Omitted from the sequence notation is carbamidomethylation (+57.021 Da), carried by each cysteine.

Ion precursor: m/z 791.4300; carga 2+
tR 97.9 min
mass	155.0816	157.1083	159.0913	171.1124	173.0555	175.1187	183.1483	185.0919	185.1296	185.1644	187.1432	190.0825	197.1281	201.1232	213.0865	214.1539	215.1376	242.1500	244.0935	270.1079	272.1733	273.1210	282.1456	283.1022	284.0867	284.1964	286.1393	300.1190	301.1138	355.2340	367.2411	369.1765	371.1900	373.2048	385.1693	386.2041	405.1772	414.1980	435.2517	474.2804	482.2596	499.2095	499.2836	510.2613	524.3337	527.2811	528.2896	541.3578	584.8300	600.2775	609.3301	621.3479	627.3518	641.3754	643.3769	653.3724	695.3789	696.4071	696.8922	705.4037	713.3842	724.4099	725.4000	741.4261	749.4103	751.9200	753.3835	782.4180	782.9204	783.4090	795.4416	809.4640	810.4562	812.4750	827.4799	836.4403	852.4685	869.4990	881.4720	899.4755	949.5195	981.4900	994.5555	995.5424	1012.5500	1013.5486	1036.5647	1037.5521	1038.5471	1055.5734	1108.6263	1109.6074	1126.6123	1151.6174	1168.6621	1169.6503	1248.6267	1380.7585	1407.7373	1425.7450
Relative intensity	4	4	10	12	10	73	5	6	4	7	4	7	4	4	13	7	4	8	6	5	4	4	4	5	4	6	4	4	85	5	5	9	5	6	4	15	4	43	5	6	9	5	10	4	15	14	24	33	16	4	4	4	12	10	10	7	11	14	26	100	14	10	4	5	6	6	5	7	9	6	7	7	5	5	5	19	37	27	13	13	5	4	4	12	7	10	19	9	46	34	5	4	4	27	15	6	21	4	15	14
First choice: GDQLLWGAAEPLRR (almost certain, 99%)
Modifications: none | Precursor error: +2.0 ppm | Bond coverage: 8 of 13 | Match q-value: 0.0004
Peak annotations: y1-H2O 157.11 | W immonium 159.09 | b2 173.06 | y1 175.12 | internal-QL-CO 214.15 | internal-QL 242.15 | internal-DQ 244.09 | a3 273.12 | b3-H2O 283.10 | b3-NH3 284.09 | b3 301.11 | internal-QLL 355.23 | internal-AAEP 369.18 | a4 386.20 | b4 414.20 | y8(2+) 435.25 | a5 499.28 | b5-NH3 510.26 | y4-NH3 524.33 | b5 527.28 | y9(2+) 528.29 | y4 541.36 | y10(2+) 584.83 | y11(2+) 641.38 | y5-NH3 653.37 | y12-NH3(2+) 696.89 | y12(2+) 705.40 | y6-NH3 724.41 | parent-H2O(2+) 782.42 | parent-NH3(2+) 782.92 | y7-NH3 795.44 | y7 812.48 | y8-NH3 852.47 | y8 869.50 | y9-H2O 1037.55 | y9-NH3 1038.55 | y9 1055.57 | y10 1168.66 | b13 1407.74

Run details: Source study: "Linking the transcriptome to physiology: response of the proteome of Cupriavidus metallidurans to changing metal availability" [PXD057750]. The sample was obtained from Cupriavidus metallidurans CH34. The sample: medium: Tris-buffered mineral salt medium with sodium gluconate. Digested with trypsin. Peptides were fragmented with HCD and the spectra were recorded on Orbitrap Exploris 480.